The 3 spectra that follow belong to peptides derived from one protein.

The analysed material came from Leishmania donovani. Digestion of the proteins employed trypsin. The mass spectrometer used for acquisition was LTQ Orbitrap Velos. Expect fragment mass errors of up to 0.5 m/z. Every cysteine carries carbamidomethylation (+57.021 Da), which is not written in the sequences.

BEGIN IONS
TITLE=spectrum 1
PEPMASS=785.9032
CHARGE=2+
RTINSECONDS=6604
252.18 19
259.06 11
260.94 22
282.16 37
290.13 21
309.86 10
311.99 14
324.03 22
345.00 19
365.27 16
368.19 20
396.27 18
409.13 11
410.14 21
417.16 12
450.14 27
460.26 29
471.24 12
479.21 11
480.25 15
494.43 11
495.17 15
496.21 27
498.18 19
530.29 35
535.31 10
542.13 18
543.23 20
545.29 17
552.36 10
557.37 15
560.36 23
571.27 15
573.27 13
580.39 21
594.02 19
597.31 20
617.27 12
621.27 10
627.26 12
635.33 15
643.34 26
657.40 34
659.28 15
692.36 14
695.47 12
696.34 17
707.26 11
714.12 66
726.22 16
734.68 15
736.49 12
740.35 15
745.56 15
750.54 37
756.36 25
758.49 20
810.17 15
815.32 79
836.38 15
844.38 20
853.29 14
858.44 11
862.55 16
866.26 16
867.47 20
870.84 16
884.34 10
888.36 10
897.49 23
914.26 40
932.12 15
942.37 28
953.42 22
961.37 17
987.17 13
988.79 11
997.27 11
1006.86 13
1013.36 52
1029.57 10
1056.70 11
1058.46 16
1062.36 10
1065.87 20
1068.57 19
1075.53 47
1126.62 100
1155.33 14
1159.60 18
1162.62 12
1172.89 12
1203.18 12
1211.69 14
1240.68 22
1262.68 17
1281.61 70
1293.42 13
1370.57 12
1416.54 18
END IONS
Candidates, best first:
#1 YPAILVVTGDHDDR (prob. 0.99)
Ion assignments:
mz,ion
260.94,b2
290.13,y2
417.16,a4
530.29,a5
542.13,y4
657.40,b6
714.12,y6
756.36,b7
815.32,y7
914.26,y8
1013.36,y9
1029.57,b10
1126.62,y10
1281.61,b12

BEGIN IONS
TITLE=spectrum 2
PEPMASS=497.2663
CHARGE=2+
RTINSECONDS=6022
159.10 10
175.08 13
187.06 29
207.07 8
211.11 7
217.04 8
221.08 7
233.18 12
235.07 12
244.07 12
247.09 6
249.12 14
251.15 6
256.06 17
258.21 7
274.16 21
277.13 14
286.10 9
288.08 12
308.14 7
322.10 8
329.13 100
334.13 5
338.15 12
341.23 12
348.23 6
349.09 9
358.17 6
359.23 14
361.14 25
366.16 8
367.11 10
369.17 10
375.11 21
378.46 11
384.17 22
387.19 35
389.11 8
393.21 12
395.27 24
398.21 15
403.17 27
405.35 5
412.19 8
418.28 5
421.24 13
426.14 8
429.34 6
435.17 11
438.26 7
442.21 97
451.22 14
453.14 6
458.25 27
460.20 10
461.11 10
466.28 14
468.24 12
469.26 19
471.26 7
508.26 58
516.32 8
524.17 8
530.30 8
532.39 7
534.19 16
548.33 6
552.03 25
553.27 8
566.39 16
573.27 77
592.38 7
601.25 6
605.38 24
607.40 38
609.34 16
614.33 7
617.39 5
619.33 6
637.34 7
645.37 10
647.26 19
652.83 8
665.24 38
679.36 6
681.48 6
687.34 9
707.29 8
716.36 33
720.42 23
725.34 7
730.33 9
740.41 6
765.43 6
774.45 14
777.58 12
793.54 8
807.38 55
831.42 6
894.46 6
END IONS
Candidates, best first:
#1 VSSFMLPGR (prob. 0.99)
Ion assignments:
mz,ion
159.10,a2
175.08,y1
187.06,b2
256.06,b3-H2O
274.16,b3
329.13,y3
403.17,b4-H2O
421.24,b4
442.21,y4
524.17,a5
534.19,b5-H2O
573.27,y5
637.34,a6
647.26,b6-H2O
665.24,b6
720.42,y6
807.38,y7
894.46,y8

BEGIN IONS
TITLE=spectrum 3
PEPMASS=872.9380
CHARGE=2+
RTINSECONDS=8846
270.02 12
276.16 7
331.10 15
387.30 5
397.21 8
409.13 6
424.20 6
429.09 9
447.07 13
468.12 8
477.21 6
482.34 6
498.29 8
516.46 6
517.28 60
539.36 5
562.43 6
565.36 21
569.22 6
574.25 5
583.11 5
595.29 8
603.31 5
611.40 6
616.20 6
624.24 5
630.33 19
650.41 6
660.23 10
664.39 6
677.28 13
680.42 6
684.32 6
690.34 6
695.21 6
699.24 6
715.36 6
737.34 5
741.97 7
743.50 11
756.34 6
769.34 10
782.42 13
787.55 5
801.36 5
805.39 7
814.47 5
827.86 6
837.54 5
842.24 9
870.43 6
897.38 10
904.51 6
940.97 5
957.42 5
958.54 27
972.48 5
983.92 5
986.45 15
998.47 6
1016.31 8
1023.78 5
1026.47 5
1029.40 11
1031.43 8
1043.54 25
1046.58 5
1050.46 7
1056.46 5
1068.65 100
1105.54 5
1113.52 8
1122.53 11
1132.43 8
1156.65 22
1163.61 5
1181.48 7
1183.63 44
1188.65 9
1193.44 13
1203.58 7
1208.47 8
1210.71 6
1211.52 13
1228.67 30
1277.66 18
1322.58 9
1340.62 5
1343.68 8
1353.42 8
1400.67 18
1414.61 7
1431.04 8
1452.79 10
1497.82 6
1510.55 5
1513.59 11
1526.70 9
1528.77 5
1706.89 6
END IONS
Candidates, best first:
#1 VMNGCDPNNLIWIAK (prob. 0.99)
Ion assignments:
mz,ion
331.10,y3
517.28,y4
630.33,y5
660.23,b6-NH3
677.28,b6
743.50,y6
756.34,b7-H2O
870.43,b8-H2O
1068.65,y9
1183.63,y10
1211.52,b11-NH3
1228.67,b11
1343.68,y11
1400.67,y12
1414.61,b12

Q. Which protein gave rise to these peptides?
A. Prolyl endopeptidase (CGC20_18710, A0A3Q8IJI4).

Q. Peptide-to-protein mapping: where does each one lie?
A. VMNGCDPNNLIWIAK (251-265), VSSFMLPGR (393-401), YPAILVVTGDHDDR (620-633).

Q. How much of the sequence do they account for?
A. Coverage: 38 of 697 residues, 5%.